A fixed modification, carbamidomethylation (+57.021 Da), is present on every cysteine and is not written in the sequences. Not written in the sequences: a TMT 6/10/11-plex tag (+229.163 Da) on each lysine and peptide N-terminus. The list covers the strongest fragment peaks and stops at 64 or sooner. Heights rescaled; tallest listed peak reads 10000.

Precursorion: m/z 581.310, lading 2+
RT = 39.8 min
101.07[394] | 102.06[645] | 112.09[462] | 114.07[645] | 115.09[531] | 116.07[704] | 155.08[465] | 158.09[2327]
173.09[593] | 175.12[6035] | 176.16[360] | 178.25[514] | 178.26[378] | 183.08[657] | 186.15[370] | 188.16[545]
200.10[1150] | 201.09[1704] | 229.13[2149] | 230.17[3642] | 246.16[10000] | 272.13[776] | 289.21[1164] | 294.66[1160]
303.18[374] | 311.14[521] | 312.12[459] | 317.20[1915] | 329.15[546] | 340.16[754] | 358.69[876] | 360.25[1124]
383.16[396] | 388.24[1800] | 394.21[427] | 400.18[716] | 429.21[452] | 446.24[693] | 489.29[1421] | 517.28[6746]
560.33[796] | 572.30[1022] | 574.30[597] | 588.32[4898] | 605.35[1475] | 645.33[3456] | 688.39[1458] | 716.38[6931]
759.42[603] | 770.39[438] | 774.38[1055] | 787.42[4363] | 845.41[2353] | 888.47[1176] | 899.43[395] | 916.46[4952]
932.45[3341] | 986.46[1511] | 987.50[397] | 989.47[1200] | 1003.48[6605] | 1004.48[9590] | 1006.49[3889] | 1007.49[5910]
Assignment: SAEAQAEAR (0.99)
Mods: only the fixed ones | Elemental formula: C44[13C]4H81N14[15N]O18 | Monoisotopic mass: 1160.5989 Da | Intensity explained: 66% | Cleavages seen: 8 of 8 | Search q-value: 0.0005
Peak identities: y2 at 246.16 | b5 at 716.38 | b3 at 517.28 | y1 at 175.12 | b7 at 916.46 | b4 at 588.32 | b6 at 787.42 | whole tag at 230.17 | y6 at 645.33 | y8 at 845.41 | y1-NH3 at 158.09 | y2-NH3 at 229.13 | b1 at 317.20 | b2 at 388.24 | int. AE at 201.09 | a5 at 688.39 | a3 at 489.29 | a7 at 888.47 | a1 at 289.21 | int. AQ at 200.10 | a2 at 360.25 | y7 at 774.38 | precursor-H2O^2+ at 572.30 | a4 at 560.33 | int. AEA at 272.13 | int. AEAQ at 400.18 | y4 at 446.24 | int. AE-H2O at 183.08 | imm(E) at 102.06 | a6 at 759.42 | y5 at 574.30 | int. AE-CO at 173.09 | int. EAQ at 329.15 | int. EAQ-H2O at 311.14 | imm(R-NH3) at 112.09 | y4-NH3 at 429.21 | b6-NH3 at 770.39 | b8 at 987.50 | b7-NH3 at 899.43 | imm(Q) at 101.07

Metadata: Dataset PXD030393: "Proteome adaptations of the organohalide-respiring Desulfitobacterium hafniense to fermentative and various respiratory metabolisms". organism=Desulfitobacterium hafniense DCB-2. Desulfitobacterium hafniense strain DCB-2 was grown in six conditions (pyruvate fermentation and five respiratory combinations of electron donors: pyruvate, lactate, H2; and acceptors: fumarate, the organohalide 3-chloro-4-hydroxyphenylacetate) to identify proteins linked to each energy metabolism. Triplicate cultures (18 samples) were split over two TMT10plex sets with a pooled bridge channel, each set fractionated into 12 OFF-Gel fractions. Recorded for this sample: strain: DCB-2; material: cells; extract: OFF-Gel peptide fraction; fraction: 02. The digestion used trypsin. Peptides were fragmented with HCD and the spectra were recorded on Orbitrap Fusion Lumos.